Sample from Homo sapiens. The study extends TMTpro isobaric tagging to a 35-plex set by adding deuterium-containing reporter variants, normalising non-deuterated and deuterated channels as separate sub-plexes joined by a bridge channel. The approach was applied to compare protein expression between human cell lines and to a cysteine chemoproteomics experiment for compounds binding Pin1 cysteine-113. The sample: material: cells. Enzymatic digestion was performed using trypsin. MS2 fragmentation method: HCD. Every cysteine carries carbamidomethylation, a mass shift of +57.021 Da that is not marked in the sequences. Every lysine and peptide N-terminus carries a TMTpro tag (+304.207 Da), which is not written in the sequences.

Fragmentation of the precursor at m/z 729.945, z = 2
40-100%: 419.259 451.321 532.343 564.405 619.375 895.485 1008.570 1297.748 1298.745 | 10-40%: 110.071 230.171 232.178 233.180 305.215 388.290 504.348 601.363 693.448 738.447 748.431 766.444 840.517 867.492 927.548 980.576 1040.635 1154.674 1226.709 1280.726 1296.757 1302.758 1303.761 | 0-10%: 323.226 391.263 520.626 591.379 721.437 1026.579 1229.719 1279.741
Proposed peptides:
1. NLSFEIK [near certain]
PTMs: only the fixed ones; Share of listed intensity explained: 64%; Backbone bonds with an ion: 6 of 6; Order not fixed by the main ion series: none
Assigned peaks:
- y1, 451.321
- y2, 564.405
- y3, 693.448
- y4, 840.517
- y5, 927.548
- y6, 1040.635
- b1, 419.259
- b2, 532.343
- b3, 619.375
- b4, 766.444
- b5, 895.485
- b6, 1008.570
- b3-H2O, 601.363
- b4-H2O, 748.431
- a1, 391.263
- a2, 504.348
- a3, 591.379
- a4, 738.447
- a5, 867.492
- a6, 980.576
- parent-NH3^2, 721.437
- whole tag, 305.215